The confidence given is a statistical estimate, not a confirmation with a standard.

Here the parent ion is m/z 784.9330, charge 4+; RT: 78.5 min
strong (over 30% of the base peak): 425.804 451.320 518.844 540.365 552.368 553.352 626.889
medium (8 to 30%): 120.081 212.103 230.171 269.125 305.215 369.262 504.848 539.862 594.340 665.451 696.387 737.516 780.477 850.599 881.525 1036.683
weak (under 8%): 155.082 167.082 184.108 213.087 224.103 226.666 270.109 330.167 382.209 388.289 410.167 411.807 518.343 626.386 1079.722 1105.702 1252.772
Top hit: (tmtpro)-K(tmtpro)IWC(triox)FGPDGTGPNILTDITK(tmtpro) (90%)
Matched intensity: 61%
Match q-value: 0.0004
Protein match: Elongation factor 2 (EEF2, P13639)
Location: 648-667
Order not fixed by the main ion series: F5-G6, P7-L15
Explained peaks: 120.081 [F immonium]; 155.082 [int. GP]; 184.108 [int. PN-CO]; 212.103 [int. PN]; 213.087 [int. PD]; 269.125 [int. GPN]; 270.109 [int. GPD]; 305.215 [whole tag]; 330.167 [int. LTD]; 369.262 [b1^2+]; 382.209 [int. GPNI]; 425.804 [b2^2+]; 451.320 [y1]; 518.844 [b3^2+]; 552.368 [y2]; 594.340 [b4^2+]; 665.451 [y3]; 696.387 [b6^2+]; 737.516 [b1]; 780.477 [y4]; 850.599 [b2]; 881.525 [y5]; 1036.683 [b3]

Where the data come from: The sample comes from Homo sapiens. Sample conditions: strain: LNCaP; material: nuclear lysate. Proteins were subjected to digestion with trypsin. The peptide ions were fragmented by HCD; the mass spectrometer was Orbitrap Exploris 480.